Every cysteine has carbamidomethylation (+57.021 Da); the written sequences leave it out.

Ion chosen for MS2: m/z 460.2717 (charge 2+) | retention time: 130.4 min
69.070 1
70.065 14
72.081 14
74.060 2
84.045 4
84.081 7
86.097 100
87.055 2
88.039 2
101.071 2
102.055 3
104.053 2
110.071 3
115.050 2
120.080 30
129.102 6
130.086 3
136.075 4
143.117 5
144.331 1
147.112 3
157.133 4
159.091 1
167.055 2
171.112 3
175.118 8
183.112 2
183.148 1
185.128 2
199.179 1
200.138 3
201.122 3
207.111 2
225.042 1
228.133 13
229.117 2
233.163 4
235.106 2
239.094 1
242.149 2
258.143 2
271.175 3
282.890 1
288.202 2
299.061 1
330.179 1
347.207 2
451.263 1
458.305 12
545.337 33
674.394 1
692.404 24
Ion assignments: 86.10 -> imm. L/I, 545.34 -> y(4), 120.08 -> imm. F, 692.40 -> y(5), 228.13 -> b(2), 84.08 -> imm. K-17, 129.10 -> y(1)-18, 84.05 -> imm. E-18, 147.11 -> y(1), 102.06 -> imm. E, 200.14 -> a(2), 130.09 -> y(1)-17, 87.06 -> a(1), 347.21 -> a(3), 674.39 -> y(5)-18, 451.26 -> p-18^2
Suggested sequence: NLFEIRK, probability 55%
Neutral mass: 918.529 Da

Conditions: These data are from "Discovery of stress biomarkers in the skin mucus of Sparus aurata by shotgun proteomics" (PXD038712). Derived from Sparus aurata. Conditions of this sample: material: skin mucus; treatment: hypoxia. The peptides result from digestion with trypsin. Which instrument? Q Exactive.